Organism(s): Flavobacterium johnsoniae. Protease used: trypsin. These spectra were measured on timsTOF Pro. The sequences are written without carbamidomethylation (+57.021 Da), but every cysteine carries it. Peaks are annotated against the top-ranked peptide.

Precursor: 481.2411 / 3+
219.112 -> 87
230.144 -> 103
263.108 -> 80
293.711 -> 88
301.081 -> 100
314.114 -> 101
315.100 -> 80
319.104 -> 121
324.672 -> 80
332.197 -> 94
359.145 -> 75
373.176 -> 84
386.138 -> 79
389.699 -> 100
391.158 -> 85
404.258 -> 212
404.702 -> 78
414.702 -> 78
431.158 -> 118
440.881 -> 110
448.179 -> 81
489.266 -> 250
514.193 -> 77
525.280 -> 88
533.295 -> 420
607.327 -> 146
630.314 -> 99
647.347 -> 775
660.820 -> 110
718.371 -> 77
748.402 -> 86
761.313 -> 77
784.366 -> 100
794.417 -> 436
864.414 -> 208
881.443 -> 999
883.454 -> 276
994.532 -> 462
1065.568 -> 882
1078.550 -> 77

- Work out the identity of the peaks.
  404.258: y3+
533.295: y4+
647.347: y5+
794.417: y6+
881.443: y7+
994.532: y8+
1065.568: y9+
448.179: b4+
630.314: y5-NH3+
864.414: y7-NH3+
431.158: b4-NH3+
219.112: int(FA)
332.197: int(FAL)
391.158: int(FNE)

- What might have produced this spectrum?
  NDFALSFNETKR
Estimated probability: 99%

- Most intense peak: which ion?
  The m/z 881.443 peak is y7+, meaning the last 7 residues (SFNETKR), charge 1+.

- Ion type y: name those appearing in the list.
  y3, y4, y5, y6, y7, y8 and y9.

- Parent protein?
  Iron complex outermembrane recepter protein (SAMN05444388_101451, A0A1M5GK54), residues 765 to 776.

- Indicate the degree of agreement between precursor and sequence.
  Calculation gives m/z 481.2405, hence an error of +1.2 ppm.